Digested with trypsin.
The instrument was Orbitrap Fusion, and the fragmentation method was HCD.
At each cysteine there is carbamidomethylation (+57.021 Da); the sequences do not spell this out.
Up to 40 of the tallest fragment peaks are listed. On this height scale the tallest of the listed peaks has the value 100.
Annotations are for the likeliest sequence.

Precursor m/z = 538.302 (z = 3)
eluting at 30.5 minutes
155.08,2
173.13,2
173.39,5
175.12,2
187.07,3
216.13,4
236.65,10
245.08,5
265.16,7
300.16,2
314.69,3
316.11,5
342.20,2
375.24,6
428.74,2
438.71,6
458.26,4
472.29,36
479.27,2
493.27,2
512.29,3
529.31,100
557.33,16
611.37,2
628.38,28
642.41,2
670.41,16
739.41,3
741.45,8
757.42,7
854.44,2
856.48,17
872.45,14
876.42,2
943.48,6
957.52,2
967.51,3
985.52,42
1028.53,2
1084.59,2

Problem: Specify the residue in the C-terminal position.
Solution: The residue is arginine (R).

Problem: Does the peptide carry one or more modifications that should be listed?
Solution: Yes. Modification(s): deamidation on Q4.

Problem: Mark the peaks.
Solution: 175.12 = y1 +R; 375.24 = y3 +SL; 472.29 = y4 +P; 236.65 = y4^2; 529.31 = y5 +G; 265.16 = y5^2; 628.38 = y6 +V; 314.69 = y6^2; 757.42 = y7 +E; 872.45 = y8 +D; 943.48 = y9 +A; 216.13 = b2 +SK; 458.26 = b4 +IQ[Deamidated]; 557.33 = b5 +V; 670.41 = b6 +I; 741.45 = b7 +A; 856.48 = b8 +D; 428.74 = b8^2; 985.52 = b9 +E; 493.27 = b9^2; 1084.59 = b10 +V; 512.29 = y5-NH3; 739.41 = y7-H2O; 854.44 = y8-H2O; 967.51 = b9-H2O; 957.52 = a9; 155.08 = internal-GP; 187.07 = internal-AD; 245.08 = internal-DE; 300.16 = internal-IAD; 316.11 = internal-ADE; 342.20 = internal-IQ[Deamidated]V

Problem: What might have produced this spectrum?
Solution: SKIQ[Deamidated]VIADEVGPSLR - 98%

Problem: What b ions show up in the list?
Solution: b2, b4, b5, b6, b7, b8, b9 and b10.

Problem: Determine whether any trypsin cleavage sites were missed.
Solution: Yes: after K2 (1 in all).